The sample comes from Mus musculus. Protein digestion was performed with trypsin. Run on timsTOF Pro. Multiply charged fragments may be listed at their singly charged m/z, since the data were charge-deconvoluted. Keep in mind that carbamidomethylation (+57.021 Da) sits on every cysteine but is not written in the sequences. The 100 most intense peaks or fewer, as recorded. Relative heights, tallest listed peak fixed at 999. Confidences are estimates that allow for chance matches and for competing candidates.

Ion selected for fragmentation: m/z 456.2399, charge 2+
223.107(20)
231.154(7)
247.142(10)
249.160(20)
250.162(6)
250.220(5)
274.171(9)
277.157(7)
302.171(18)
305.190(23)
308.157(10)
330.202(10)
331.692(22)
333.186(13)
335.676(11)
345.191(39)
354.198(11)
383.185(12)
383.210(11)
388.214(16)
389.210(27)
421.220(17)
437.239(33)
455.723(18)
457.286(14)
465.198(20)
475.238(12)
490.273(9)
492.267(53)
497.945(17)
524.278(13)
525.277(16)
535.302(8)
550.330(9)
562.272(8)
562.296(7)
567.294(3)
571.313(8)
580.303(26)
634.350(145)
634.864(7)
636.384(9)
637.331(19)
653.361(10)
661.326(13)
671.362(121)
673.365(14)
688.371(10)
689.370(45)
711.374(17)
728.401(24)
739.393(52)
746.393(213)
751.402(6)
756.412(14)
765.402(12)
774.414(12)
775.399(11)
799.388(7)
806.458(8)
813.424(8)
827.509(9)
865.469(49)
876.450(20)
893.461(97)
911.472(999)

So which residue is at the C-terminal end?
Phenylalanine, F.

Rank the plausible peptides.
HLHSK[+86.0368]GF
How sure: very likely, 90%
Other candidates: none

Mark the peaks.
223.107 [y2+], 437.239 [y3+], 524.278 [y4+], 661.326 [y5+], 774.414 [y6+], 388.214 [b3+], 475.238 [b4+], 689.370 [b5+], 345.191 [b5++], 746.393 [b6+], 756.412 [y6-H2O+], 671.362 [b5-H2O+], 911.472 [precursor+]